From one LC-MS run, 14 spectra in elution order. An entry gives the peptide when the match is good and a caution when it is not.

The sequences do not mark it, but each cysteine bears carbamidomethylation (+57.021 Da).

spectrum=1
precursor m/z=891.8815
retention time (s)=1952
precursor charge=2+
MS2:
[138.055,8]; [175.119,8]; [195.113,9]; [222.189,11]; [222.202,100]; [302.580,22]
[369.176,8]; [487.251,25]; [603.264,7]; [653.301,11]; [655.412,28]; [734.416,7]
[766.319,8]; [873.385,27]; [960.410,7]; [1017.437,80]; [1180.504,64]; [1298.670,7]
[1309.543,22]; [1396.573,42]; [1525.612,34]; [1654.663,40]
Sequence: not identified

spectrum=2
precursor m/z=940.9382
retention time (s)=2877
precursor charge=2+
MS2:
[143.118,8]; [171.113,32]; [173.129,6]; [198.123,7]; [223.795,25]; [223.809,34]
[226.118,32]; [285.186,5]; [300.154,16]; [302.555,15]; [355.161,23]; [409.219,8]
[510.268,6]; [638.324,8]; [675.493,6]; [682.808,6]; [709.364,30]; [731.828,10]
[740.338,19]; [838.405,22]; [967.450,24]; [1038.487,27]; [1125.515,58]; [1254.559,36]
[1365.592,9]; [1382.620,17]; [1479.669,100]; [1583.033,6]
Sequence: VAETPQESAEEAQTYAR at M+1
Confidence: confident
Interpreted peaks: 409.219 y3 | 510.268 y4 | 638.324 y5 | 709.364 y6 | 838.405 y7 | 967.450 y8 | 1038.487 y9 | 1125.515 y10 | 1254.559 y11 | 1382.620 y12 | 1479.669 y13 | 740.338 y13 2+ | 171.113 b2 | 300.154 b3 | 1365.592 y12-NH3 | 682.808 y12-H2O 2+ | 731.828 y13-NH3 2+ | 143.118 a2 | 198.123 internal PQ-CO | 226.118 internal PQ | 355.161 internal PQE

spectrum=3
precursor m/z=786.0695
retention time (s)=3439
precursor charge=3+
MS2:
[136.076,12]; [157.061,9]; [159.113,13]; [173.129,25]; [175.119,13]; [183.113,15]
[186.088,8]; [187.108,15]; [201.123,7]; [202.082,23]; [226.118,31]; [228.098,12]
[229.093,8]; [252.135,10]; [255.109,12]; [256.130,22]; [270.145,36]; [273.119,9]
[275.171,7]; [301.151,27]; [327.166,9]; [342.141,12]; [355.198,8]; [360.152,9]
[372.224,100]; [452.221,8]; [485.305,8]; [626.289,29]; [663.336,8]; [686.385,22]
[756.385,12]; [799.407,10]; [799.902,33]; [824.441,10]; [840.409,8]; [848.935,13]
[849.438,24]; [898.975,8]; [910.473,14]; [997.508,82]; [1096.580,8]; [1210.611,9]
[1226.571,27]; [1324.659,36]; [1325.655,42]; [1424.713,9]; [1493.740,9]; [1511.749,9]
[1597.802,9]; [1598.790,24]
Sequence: ISSANSVVSSVNNVSSHSNLPQK at M+1
Confidence: probable
Not ruled out: ISSANSVVSSVN[+0.9840]NVSSHSNLPQK [unlikely]
Interpreted peaks (top candidate): 275.171 y2 | 372.224 y3 | 485.305 y4 | 686.385 y6 | 910.473 y8 | 997.508 y9 | 1096.580 y10 | 1210.611 y11 | 1324.659 y12 | 1597.802 y15 | 799.407 y15 2+ | 848.935 y16 2+ | 201.123 b2 | 355.198 y3-NH3 | 1493.740 y14-NH3 | 183.113 b2-H2O | 270.145 b3-H2O | 173.129 a2 | 159.113 internal SV-CO | 186.088 internal AN | 187.108 internal SV | 202.082 internal NS | 226.118 internal PQ | 229.093 internal NN | 255.109 internal SAN-H2O | 273.119 internal SAN | 301.151 internal NSV | 360.152 internal SSAN | 799.902 y15 2+ M+1 | 849.438 y16 2+ M+1 | 1325.655 y12 M+1

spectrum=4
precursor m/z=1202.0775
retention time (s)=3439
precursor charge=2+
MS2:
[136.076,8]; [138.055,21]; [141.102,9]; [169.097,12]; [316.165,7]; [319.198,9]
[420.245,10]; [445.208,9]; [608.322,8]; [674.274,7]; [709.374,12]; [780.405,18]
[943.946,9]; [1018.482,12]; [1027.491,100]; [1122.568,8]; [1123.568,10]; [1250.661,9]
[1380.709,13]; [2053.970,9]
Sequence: YSVPAFENDEKENVATSTTTAK at M+1
Confidence: possible
Not ruled out: YSVPAFEN[+0.9840]DEKENVATSTTTAK [unlikely]
Interpreted peaks (top candidate): 319.198 y3 | 420.245 y4 | 608.322 y6 | 709.374 y7 | 780.405 y8 | 1122.568 y11 | 1250.661 y12 | 1018.482 y19-NH3 2+ | 316.165 internal PAF | 445.208 internal PAFE | 136.076 imm Y | 1123.568 y11 M+1

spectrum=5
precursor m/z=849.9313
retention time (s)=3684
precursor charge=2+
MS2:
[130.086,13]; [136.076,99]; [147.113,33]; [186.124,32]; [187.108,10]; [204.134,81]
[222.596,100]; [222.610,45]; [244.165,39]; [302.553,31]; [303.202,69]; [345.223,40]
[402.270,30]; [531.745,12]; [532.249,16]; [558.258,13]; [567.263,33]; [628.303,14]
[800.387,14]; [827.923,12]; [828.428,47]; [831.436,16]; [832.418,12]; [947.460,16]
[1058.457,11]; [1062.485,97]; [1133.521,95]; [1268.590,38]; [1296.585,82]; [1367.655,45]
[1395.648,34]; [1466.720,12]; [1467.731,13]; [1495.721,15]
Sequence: IQRDDTAFDAYVVGK at M+1
Confidence: confident
Interpreted peaks: 147.113 y1 | 204.134 y2 | 303.202 y3 | 402.270 y4 | 628.303 b5 | 800.387 b7 | 947.460 b8 | 1062.485 b9 | 531.745 b9 2+ | 1133.521 b10 | 567.263 b10 2+ | 1296.585 b11 | 1395.648 b12 | 130.086 y1-NH3 | 186.124 y2-H2O | 187.108 y2-NH3 | 558.258 b10-H2O 2+ | 1268.590 a11 | 1367.655 a12 | 136.076 imm Y | 532.249 b9 2+ M+1

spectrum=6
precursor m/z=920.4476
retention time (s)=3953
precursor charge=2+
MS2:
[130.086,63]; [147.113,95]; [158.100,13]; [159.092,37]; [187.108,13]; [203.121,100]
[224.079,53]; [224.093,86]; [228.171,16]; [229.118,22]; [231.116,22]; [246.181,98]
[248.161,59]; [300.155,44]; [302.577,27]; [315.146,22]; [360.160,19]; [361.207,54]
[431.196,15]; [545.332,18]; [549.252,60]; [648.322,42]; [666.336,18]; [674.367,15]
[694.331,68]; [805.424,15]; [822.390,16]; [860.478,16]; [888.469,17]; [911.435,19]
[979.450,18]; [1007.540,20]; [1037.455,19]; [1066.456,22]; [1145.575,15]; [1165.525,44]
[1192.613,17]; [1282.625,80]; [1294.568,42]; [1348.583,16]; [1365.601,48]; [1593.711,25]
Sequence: WGAELHQEDVEAIDVK at M+1
Confidence: confident
Interpreted peaks: 147.113 y1 | 246.181 y2 | 361.207 y3 | 545.332 y5 | 674.367 y6 | 888.469 y8 | 1145.575 y10 | 1282.625 y11 | 315.146 b3 | 694.331 b6 | 822.390 b7 | 1066.456 b9 | 1165.525 b10 | 1294.568 b11 | 1365.601 b12 | 1593.711 b14 | 130.086 y1-NH3 | 228.171 y2-H2O | 1348.583 b12-NH3 | 666.336 a6 | 911.435 parent-NH3 2+ | 229.118 internal VE | 300.155 internal VEA | 159.092 imm W

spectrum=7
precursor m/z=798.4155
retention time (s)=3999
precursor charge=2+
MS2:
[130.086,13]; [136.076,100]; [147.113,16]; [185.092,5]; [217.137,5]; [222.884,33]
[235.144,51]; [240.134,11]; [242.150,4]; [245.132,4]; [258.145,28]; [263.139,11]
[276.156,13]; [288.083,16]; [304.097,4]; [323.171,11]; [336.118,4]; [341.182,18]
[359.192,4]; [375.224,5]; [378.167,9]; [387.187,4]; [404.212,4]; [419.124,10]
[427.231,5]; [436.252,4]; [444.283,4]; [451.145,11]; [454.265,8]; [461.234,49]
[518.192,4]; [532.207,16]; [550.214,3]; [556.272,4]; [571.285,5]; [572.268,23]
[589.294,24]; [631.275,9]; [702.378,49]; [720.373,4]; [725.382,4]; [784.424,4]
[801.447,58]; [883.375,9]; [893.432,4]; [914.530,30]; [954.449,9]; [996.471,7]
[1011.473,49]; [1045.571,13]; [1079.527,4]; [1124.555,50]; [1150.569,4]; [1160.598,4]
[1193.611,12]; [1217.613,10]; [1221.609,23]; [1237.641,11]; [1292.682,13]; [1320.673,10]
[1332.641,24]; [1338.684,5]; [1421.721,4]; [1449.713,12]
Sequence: GVTTIIGGGDSVAAVEK with a sodium ion in place of a proton (+21.982 Da) (unlocalised)
Confidence: probable
Interpreted peaks: 147.113 y1 | 276.156 y2 | 375.224 y3 | 954.449 y10 | 1011.473 y11 | 1124.555 y12 | 1237.641 y13 | 1338.684 y14 | 720.373 y15 2+ | 258.145 b3 | 359.192 b4 | 893.432 b10 | 1079.527 b12 | 1150.569 b13 | 1221.609 b14 | 1320.673 b15 | 1449.713 b16 | 130.086 y1-NH3 | 1421.721 y15-H2O | 240.134 b3-H2O | 341.182 b4-H2O | 454.265 b5-H2O | 1193.611 a14 | 1292.682 a15 | 242.150 internal VAA

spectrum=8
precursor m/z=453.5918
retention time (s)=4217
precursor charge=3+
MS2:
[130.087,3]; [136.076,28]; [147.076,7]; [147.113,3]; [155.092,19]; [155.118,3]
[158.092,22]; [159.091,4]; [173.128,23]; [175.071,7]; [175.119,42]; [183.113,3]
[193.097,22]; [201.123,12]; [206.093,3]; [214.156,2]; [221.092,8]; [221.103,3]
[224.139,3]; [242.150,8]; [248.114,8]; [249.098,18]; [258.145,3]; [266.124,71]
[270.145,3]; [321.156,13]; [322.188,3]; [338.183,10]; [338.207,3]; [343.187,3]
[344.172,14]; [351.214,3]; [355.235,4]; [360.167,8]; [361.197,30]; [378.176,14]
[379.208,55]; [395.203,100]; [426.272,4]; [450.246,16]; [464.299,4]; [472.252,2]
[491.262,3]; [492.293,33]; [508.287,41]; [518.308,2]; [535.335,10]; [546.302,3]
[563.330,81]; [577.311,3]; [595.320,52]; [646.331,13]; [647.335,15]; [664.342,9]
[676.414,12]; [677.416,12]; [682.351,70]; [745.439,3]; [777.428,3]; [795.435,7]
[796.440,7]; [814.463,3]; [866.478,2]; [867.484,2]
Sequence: HQILALSSLGYR at M+1
Confidence: probable
Interpreted peaks: 175.119 y1 | 338.183 y2 | 395.203 y3 | 508.287 y4 | 595.320 y5 | 682.351 y6 | 795.435 y7 | 866.478 y8 | 266.124 b2 | 379.208 b3 | 492.293 b4 | 563.330 b5 | 676.414 b6 | 158.092 y1-NH3 | 321.156 y2-NH3 | 378.176 y3-NH3 | 491.262 y4-NH3 | 577.311 y5-H2O | 664.342 y6-H2O | 777.428 y7-H2O | 248.114 b2-H2O | 249.098 b2-NH3 | 361.197 b3-H2O | 546.302 b5-NH3 | 745.439 b7-H2O | 351.214 a3 | 464.299 a4 | 535.335 a5 | 147.076 internal SS-CO | 173.128 internal LS-CO | 175.071 internal SS | 183.113 internal LS-H2O | 193.097 internal GY-CO | 201.123 internal LS | 214.156 internal QI-CO | 221.092 internal GY | 242.150 internal QI | 258.145 internal SLG | 355.235 internal QIL | 426.272 internal QILA | 136.076 imm Y | 677.416 b6 M+1 | 796.440 y7 M+1 | 867.484 y8 M+1

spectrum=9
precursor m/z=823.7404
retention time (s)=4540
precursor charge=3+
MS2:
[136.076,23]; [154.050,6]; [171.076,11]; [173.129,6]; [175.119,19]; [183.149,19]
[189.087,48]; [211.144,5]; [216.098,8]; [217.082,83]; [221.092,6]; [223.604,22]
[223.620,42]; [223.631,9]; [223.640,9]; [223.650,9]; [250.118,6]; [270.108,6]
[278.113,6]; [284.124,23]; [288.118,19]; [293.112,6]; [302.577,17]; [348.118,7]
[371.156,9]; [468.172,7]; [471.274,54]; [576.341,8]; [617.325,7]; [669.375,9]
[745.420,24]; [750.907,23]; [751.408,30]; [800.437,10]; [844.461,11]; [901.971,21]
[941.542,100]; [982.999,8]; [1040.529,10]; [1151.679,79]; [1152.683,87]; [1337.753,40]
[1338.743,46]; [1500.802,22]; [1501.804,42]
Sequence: SEATNYDSVYGEPIPVKELAER at M+2
Confidence: confident
Interpreted peaks: 175.119 y1 | 617.325 y5 | 745.420 y6 | 941.542 y8 | 471.274 y8 2+ | 1151.679 y10 | 576.341 y10 2+ | 1337.753 y12 | 669.375 y12 2+ | 1500.802 y13 | 750.907 y13 2+ | 800.437 y14 2+ | 982.999 y17 2+ | 217.082 b2 | 288.118 b3 | 270.108 b3-H2O | 371.156 b4-H2O | 189.087 a2 | 183.149 internal PI-CO | 211.144 internal PI | 216.098 internal TN | 221.092 internal YG | 250.118 internal NY-CO | 278.113 internal NY | 284.124 internal GEP | 136.076 imm Y | 751.408 y13 2+ M+1 | 1152.683 y10 M+1 | 1501.804 y13 M+1

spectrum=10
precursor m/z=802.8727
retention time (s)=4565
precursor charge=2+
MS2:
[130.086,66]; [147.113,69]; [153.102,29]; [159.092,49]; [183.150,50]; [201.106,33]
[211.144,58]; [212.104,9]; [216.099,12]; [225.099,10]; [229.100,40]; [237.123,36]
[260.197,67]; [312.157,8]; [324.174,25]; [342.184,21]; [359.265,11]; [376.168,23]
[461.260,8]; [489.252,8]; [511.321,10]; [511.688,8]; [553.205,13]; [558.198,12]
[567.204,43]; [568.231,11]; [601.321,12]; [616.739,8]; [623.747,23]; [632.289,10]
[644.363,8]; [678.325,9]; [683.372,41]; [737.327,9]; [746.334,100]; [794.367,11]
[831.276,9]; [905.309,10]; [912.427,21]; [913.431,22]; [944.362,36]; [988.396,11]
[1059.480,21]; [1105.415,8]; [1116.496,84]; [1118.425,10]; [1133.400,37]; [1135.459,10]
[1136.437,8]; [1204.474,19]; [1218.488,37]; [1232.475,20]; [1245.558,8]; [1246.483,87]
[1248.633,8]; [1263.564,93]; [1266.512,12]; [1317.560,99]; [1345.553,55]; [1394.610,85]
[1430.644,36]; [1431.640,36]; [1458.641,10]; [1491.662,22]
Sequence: LPMFGCTDSSQVLK, carrying a sodium ion in place of a proton (+21.982 Da) at an undetermined site
Confidence: probable
Interpreted peaks: 147.113 y1 | 260.197 y2 | 359.265 y3 | 1059.480 y9 | 1116.496 y10 | 1263.564 y11 | 632.289 y11 2+ | 1394.610 y12 | 1491.662 y13 | 746.334 y13 2+ | 211.144 b2 | 342.184 b3 | 489.252 b4 | 944.362 b8 | 1118.425 b10 | 1246.483 b11 | 1345.553 b12 | 1458.641 b13 | 130.086 y1-NH3 | 644.363 y6-NH3 | 1245.558 y11-H2O | 737.327 y13-H2O 2+ | 324.174 b3-H2O | 183.150 a2 | 461.260 a4 | 1218.488 a11 | 1317.560 a12 | 1430.644 a13 | 794.367 parent-NH3 2+ | 201.106 internal PM-CO | 216.099 internal SQ | 229.100 internal PM | 376.168 internal PMF | 1431.640 a13 M+1

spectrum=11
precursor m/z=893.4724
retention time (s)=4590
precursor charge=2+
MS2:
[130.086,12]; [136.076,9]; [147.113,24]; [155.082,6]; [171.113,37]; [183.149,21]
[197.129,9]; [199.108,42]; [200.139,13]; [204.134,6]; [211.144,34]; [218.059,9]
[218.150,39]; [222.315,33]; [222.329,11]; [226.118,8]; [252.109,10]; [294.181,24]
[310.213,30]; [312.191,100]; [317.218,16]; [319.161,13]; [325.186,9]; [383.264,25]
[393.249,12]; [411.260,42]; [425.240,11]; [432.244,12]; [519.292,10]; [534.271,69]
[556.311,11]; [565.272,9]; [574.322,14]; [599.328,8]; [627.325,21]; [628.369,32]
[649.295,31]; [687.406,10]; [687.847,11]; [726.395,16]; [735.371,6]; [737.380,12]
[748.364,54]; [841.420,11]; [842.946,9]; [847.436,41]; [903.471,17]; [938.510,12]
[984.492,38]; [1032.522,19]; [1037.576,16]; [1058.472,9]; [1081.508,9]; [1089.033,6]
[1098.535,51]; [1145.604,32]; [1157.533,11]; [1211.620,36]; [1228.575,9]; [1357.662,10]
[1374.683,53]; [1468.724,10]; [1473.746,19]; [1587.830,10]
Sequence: TPLVYLNHVVDGCVAK at M+1
Confidence: confident
Interpreted peaks: 147.113 y1 | 218.150 y2 | 317.218 y3 | 534.271 y5 | 649.295 y6 | 748.364 y7 | 847.436 y8 | 984.492 y9 | 1098.535 y10 | 1211.620 y11 | 1374.683 y12 | 687.847 y12 2+ | 1473.746 y13 | 737.380 y13 2+ | 199.108 b2 | 312.191 b3 | 411.260 b4 | 574.322 b5 | 687.406 b6 | 938.510 b8 | 1037.576 b9 | 519.292 b9 2+ | 1468.724 b13 | 130.086 y1-NH3 | 200.139 y2-H2O | 1081.508 y10-NH3 | 1357.662 y12-NH3 | 294.181 b3-H2O | 393.249 b4-H2O | 556.311 b5-H2O | 171.113 a2 | 383.264 a4 | 183.149 internal PL-CO | 211.144 internal PL | 218.059 internal GC | 252.109 internal NH | 310.213 internal PLV | 136.076 imm Y

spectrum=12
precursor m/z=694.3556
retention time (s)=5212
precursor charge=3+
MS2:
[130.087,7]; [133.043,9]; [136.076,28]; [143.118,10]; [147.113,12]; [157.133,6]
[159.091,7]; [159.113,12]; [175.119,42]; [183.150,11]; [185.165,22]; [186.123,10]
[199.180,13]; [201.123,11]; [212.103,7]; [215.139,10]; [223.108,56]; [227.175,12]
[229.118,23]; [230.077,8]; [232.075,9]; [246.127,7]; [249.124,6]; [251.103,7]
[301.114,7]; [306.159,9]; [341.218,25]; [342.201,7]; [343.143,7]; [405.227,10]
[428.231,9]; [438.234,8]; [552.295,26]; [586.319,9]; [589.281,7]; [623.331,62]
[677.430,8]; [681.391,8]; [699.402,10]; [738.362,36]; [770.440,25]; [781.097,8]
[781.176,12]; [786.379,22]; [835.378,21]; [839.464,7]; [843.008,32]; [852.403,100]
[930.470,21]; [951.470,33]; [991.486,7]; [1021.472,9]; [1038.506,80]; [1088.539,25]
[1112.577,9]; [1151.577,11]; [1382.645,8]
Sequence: AKGVD[+14.0157]TIACISVNDAFVMR
Confidence: likely
Not ruled out: AK[+14.0157]GVDTIACISVNDAFVMR [unlikely]
Interpreted peaks (top candidate): 175.119 y1 | 306.159 y2 | 405.227 y3 | 552.295 y4 | 623.331 y5 | 738.362 y6 | 852.403 y7 | 951.470 y8 | 1038.506 y9 | 1151.577 y10 | 1382.645 y12 | 586.319 b6 | 699.402 b7 | 770.440 b8 | 930.470 b9 | 835.378 y7-NH3 | 1021.472 y9-NH3 | 681.391 b7-H2O | 1112.577 b11-H2O | 186.123 internal KG | 201.123 internal IS | 215.139 internal TI | 229.118 internal VD[+14.0157] | 230.077 internal ND | 232.075 internal AC | 301.114 internal NDA | 133.043 imm C(cam)

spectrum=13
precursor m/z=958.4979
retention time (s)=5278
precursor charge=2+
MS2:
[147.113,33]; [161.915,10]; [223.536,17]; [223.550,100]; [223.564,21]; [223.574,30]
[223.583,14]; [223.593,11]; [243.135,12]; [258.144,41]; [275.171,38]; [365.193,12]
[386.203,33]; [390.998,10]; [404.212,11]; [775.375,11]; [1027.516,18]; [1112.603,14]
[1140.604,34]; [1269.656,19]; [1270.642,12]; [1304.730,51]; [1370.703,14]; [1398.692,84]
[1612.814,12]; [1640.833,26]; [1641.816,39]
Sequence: EALWREELIEEIEQK at M+1
Confidence: confident
Interpreted peaks: 147.113 y1 | 275.171 y2 | 404.212 y3 | 775.375 y6 | 1027.516 b8 | 1140.604 b9 | 1269.656 b10 | 1398.692 b11 | 1640.833 b13 | 258.144 y2-NH3 | 386.203 y3-H2O | 1112.603 y9-H2O | 1612.814 a13 | 243.135 internal EL

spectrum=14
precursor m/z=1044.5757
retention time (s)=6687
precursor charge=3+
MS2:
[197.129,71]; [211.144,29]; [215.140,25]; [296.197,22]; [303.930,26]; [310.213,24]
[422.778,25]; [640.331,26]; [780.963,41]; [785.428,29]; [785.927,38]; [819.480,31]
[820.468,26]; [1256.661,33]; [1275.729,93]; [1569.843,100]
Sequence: IPVVNPATEQIIGDIPAATKEDVDLAVAAAK at M+2
Confidence: possible
Interpreted peaks: 1569.843 y16 | 785.428 y16 2+ | 211.144 b2 | 310.213 b3 | 1275.729 b12 | 197.129 internal PV | 296.197 internal PVV | 640.331 internal PATEQI | 785.927 y16 2+ M+1

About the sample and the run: Taxonomy: Cajanus cajan. Conditions of this sample: material: leaf. The peptides come from proteins digested with trypsin. The instrument used was Q Exactive HF.